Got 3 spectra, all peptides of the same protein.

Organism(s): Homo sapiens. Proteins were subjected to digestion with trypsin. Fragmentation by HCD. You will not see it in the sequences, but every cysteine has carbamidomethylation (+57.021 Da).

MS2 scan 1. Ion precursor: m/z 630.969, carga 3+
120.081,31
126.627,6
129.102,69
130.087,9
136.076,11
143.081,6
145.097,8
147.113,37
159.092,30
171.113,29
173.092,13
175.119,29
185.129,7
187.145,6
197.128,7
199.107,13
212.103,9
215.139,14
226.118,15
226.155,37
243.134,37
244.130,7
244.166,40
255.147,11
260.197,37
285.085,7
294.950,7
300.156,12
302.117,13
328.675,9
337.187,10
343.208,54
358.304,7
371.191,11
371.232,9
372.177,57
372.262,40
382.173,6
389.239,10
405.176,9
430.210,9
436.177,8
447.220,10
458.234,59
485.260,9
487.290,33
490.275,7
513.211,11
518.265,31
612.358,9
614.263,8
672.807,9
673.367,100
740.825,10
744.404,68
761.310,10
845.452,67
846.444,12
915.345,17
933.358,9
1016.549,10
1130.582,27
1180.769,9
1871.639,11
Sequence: TPNSMTEN[Deamidated]GLTAWDKPK
Confidence: secure
Fragment annotation: 147.113 = y1 | 244.166 = y2 | 372.262 = y3 | 487.290 = y4 | 673.367 = y5 | 337.187 = y5^2 | 744.404 = y6 | 845.452 = y7 | 1130.582 = y10 | 199.107 = b2 | 761.310 = b7 | 933.358 = b9 | 129.102 = y1-H2O | 130.087 = y1-NH3 | 226.155 = y2-H2O | 328.675 = y5-NH3^2 | 382.173 = b4-H2O | 513.211 = b5-H2O | 614.263 = b6-H2O | 915.345 = b9-H2O | 171.113 = a2 | 145.097 = internal-TA-CO | 173.092 = internal-TA | 187.145 = internal-LT-CO | 197.128 = internal-LT-H2O | 212.103 = internal-PN | 215.139 = internal-LT | 244.130 = internal-DK | 430.210 = internal-WDK | 159.092 = immonium W

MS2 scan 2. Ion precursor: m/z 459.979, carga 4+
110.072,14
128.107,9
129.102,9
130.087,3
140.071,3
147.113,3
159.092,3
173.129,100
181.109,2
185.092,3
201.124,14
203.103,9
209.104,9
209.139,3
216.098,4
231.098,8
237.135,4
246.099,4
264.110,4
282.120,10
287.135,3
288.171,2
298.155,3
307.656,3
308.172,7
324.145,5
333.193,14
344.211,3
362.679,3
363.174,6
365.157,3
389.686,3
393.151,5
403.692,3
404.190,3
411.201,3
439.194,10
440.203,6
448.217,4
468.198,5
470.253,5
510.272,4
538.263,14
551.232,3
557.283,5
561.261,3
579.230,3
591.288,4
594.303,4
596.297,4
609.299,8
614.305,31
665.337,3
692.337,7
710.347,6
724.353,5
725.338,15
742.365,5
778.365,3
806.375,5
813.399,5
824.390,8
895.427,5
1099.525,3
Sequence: TVTEAHVATNAQGSHWK
Confidence: secure
Fragment annotation: 147.113 = y1 | 333.193 = y2 | 470.253 = y3 | 557.283 = y4 | 614.305 = y5 | 307.656 = y5^2 | 742.365 = y6 | 813.399 = y7 | 1099.525 = y10 | 201.124 = b2 | 129.102 = y1-H2O | 130.087 = y1-NH3 | 596.297 = y5-H2O | 724.353 = y6-H2O | 725.338 = y6-NH3 | 362.679 = y6-H2O^2 | 363.174 = y6-NH3^2 | 591.288 = y11-NH3^2 | 173.129 = a2 | 181.109 = internal-AH-CO | 203.103 = internal-TE-CO | 209.104 = internal-AH | 209.139 = internal-HV-CO | 216.098 = internal-TN | 231.098 = internal-TE | 237.135 = internal-HV | 264.110 = internal-GSH-H2O | 282.120 = internal-GSH | 287.135 = internal-ATN | 308.172 = internal-AHV | 324.145 = internal-HW | 439.194 = internal-TEAH | 468.198 = internal-GSHW | 110.072 = immonium H | 159.092 = immonium W

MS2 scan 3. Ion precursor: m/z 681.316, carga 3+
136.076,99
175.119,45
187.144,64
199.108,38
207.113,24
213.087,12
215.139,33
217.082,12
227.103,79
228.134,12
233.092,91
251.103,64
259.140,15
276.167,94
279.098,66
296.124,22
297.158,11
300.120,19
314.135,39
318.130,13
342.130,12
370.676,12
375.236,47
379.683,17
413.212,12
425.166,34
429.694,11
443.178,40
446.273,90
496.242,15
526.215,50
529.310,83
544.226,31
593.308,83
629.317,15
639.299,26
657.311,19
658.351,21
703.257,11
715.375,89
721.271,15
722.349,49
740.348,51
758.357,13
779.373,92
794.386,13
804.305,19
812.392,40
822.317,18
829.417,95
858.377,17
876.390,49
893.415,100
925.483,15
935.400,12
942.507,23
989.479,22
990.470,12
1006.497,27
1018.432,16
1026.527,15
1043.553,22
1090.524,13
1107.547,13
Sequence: YDPESETLTLNGEM[Oxidation]AVTR
Confidence: secure
Fragment annotation: 175.119 = y1 | 276.167 = y2 | 375.236 = y3 | 446.273 = y4 | 593.308 = y5 | 297.158 = y5^2 | 722.349 = y6 | 779.373 = y7 | 893.415 = y8 | 1006.497 = y9 | 1107.547 = y10 | 279.098 = b2 | 721.271 = b6 | 822.317 = b7 | 935.400 = b8 | 259.140 = y2-NH3 | 529.310 = y5-CH4SO | 658.351 = y6-CH4SO | 715.375 = y7-CH4SO | 829.417 = y8-CH4SO | 876.390 = y8-NH3 | 942.507 = y9-CH4SO | 989.479 = y9-NH3 | 1043.553 = y10-CH4SO | 1090.524 = y10-NH3 | 703.257 = b6-H2O | 804.305 = b7-H2O | 1018.432 = b9-H2O | 251.103 = a2 | 187.144 = internal-TL-CO | 199.108 = internal-PE-CO | 213.087 = internal-DP | 215.139 = internal-TL | 217.082 = internal-ES | 227.103 = internal-PE | 228.134 = internal-LN | 296.124 = internal-PES-H2O | 300.120 = internal-SET-H2O | 314.135 = internal-PES | 318.130 = internal-SET | 342.130 = internal-DPE | 443.178 = internal-PESE | 544.226 = internal-PESET | 657.311 = internal-PESETL | 136.076 = immonium Y

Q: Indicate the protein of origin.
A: Thyroid hormone receptor beta (THRB, P10828).

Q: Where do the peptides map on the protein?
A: TPNSMTENGLTAWDKPK (2-18), TVTEAHVATNAQGSHWK (224-240), YDPESETLTLNGEMAVTR (321-338).

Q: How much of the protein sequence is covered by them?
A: 52 of the 461 residues, or 11%.